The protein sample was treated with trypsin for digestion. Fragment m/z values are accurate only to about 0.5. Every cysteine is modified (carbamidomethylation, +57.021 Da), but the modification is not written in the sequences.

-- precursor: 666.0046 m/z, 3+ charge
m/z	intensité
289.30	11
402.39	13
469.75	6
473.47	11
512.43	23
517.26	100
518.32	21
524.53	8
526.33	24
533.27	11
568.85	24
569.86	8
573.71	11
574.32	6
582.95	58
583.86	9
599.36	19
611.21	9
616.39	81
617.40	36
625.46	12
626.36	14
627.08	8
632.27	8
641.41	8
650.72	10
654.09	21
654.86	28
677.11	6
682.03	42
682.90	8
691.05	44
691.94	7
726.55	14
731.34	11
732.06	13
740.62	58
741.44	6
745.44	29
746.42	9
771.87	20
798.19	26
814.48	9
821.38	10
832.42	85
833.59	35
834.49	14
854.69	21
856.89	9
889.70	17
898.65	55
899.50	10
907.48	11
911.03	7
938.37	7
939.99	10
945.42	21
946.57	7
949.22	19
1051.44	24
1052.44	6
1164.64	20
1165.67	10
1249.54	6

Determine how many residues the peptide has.
Peptide length = 17 residues.

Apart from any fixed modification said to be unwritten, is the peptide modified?
No reportable modification.

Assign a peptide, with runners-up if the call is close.
VTEDQLHDILSEVDLNR
Chance of being right: 0.99

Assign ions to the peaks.
y2 (289.30), y3 (402.39), b8(2+) (469.75), y8(2+) (473.47), y4 (517.26), y4 M+1 (518.32), b9(2+) (526.33), b10(2+) (582.95), y5-NH3 or y15(3+) (599.36), y5 (616.39), y5 M+1 (617.40), b11(2+) (626.36), b12-H2O(2+) (682.03), b12(2+) (691.05), b13-H2O(2+) (731.34), b13(2+) (740.62), y6 (745.44), y6 M+1 (746.42), b14(2+) (798.19), y7 (832.42), y7 M+1 (833.59), b15(2+) (854.69), y15(2+) (898.65), b8 (938.37), y16-H2O(2+) (939.99), y8 (945.42), y8 M+1 (946.57), y16(2+) (949.22), b9 (1051.44), b9 M+1 (1052.44), b10 (1164.64), b10 M+1 (1165.67)

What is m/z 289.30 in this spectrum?
Peak at m/z 289.30, assigned y2: the last 2 residues (NR), charge 1+.

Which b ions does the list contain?
b8, b9, b10, b11, b12, b13, b14 and b15.